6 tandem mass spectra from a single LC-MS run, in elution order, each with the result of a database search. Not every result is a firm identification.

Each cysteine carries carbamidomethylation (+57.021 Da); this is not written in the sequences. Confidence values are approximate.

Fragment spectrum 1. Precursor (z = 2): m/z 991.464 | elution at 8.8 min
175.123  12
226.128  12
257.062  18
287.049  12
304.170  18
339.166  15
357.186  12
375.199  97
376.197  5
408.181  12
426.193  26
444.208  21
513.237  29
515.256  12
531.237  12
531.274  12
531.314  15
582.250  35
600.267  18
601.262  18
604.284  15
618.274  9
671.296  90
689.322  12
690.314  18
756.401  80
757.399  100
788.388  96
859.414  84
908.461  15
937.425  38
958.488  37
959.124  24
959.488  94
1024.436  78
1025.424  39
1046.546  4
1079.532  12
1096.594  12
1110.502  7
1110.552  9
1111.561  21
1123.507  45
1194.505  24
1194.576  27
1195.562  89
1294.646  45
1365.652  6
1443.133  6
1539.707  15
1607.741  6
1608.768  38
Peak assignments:
375.199  y3
788.388  b9
671.296  b8-H2O
859.414  b10
756.401  y7
1024.436  y9
1123.507  y10
937.425  y8
958.488  b11
513.237  b6-H2O
426.193  b5-H2O
444.208  b5
600.267  b7-H2O
339.166  b4-H2O
357.186  y3-H2O
531.237  b6
689.322  b8
1096.594  y11-H3PO4
618.274  b7
1607.741  b17
Best match: (ac)-AAATSSSAVAVST(ph)PQGVAER (0.90); or (ac)-AAATSSSAVAVS(ph)TPQGVAER (0.05)
Intensity explained: 51% | Backbone bonds with an ion: 10 of 19 | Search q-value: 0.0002

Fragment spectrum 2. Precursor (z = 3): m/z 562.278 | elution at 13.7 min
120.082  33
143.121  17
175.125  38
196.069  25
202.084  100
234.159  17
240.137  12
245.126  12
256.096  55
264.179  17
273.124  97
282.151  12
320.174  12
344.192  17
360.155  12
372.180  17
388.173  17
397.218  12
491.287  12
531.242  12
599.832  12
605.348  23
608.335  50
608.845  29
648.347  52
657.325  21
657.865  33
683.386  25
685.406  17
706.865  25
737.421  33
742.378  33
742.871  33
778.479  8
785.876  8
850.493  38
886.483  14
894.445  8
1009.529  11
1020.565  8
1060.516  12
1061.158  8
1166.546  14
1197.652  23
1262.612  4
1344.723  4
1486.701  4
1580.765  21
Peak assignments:
202.084  b2
273.124  b3
256.096  b3-NH3
608.335  y11-H3PO4(2+)
120.082  immonium F
657.865  y12-H3PO4(2+)
742.378  y13(2+)
683.386  y6-H3PO4
706.865  y12(2+)
657.325  y11(2+)
264.179  y4(2+)
1166.546  y10
245.126  a3
491.287  y9-H3PO4(2+)
1060.516  b11-H3PO4
785.876  y14(2+)
894.445  y7
Best match: NSAVFSNALSS(ph)PVRR (0.80); or NSAVFSNALS(ph)SPVRR (0.20)

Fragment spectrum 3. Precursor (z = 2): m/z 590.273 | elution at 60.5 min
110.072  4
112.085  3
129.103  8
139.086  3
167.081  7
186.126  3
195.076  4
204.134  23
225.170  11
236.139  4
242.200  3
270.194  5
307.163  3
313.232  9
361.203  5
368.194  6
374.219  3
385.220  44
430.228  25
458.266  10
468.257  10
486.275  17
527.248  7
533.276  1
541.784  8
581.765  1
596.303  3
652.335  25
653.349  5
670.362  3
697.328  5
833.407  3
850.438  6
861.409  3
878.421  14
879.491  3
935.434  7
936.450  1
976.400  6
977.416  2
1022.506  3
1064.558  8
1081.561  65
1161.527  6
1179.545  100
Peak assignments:
1179.545  p
385.220  b3
430.228  y4
652.335  b6-H3PO4
204.134  y2
486.275  b4
878.421  b8-H3PO4
468.257  b4-H2O
129.103  y1-H2O
976.400  b8
368.194  b3-NH3
270.194  b2
242.200  a2
596.303  y6-H3PO4
581.765  p-NH3(2+)
Best match: RLDTPS(ph)PEGK (0.95)
Intensity explained: 58% | Backbone bonds with an ion: 5 of 9 | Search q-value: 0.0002

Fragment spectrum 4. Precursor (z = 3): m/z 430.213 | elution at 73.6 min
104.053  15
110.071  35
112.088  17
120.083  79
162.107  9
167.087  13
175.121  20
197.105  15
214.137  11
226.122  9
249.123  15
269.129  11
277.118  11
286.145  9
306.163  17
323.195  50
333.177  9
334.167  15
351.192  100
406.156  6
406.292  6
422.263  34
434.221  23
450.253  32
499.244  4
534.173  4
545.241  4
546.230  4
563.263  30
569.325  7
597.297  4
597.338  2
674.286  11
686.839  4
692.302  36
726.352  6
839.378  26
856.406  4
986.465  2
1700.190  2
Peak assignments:
351.192  b3
120.083  immonium F
323.195  a3
692.302  y5
110.071  immonium H
422.263  a4
450.253  b4
563.263  y4
839.378  y6
434.221  y3
175.121  y1
112.088  immonium R-NH3
197.105  b2-NH3
104.053  immonium M
334.167  b3-NH3
249.123  internal FE-CO
277.118  internal FE
674.286  y5-H2O
333.177  b3-H2O
545.241  y4-H2O
546.230  y4-NH3
597.338  b5
986.465  b8
Best match: RGHVFEEMQR (0.99)
Intensity explained: 82% | Backbone bonds with an ion: 7 of 9 | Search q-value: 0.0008

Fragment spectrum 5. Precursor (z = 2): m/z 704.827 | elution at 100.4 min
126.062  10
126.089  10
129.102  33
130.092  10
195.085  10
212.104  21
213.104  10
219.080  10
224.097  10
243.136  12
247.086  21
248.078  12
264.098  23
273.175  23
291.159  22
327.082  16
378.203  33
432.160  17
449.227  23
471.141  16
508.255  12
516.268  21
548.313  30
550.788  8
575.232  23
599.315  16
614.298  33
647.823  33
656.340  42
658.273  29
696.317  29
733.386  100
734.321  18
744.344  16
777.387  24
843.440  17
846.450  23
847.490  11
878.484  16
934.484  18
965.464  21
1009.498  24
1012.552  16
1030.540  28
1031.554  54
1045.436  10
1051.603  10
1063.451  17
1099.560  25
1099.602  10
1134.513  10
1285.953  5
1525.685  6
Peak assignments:
733.386  y8
129.102  y1-H2O
378.203  y4
548.313  y6
696.317  p-NH3(2+)
1030.540  y11
1099.560  y12-H3PO4
449.227  y5
212.104  b2
1012.552  y11-H2O
Best match: NPS(ph)PSIGQVASGSK (0.85); or NPSPS(ph)IGQVASGSK (0.05)
Intensity explained: 31% | Backbone bonds with an ion: 6 of 13 | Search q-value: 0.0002

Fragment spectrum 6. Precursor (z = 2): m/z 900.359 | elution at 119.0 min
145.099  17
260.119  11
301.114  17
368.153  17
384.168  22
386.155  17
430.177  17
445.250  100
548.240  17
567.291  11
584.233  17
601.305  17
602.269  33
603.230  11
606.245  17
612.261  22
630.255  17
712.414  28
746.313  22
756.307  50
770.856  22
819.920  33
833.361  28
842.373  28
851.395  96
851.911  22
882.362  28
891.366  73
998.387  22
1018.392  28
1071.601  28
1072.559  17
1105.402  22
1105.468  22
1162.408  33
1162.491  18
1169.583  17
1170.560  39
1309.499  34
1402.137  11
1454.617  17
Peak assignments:
891.366  p-H2O(2+)
756.307  y7
1309.499  y12
1018.392  y9
1105.402  y10
145.099  a2
601.305  y6-H3PO4
260.119  b3
Best match: TASSGSFGSFDGSSPS(ph)NK (0.35); or TASSGSFGSFDGSS(ph)PSNK (0.30); or TASSGSFGSFDGS(ph)SPSNK (0.20)

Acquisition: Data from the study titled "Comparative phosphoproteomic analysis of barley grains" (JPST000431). The study asks how abscisic acid signalling through protein phosphorylation changes during after-ripening, when barley seed dormancy is lost. Phosphoproteomes of embryos from barley grains were compared. Proteolysis: trypsin. The mass spectrometer used for acquisition was TripleTOF 5600.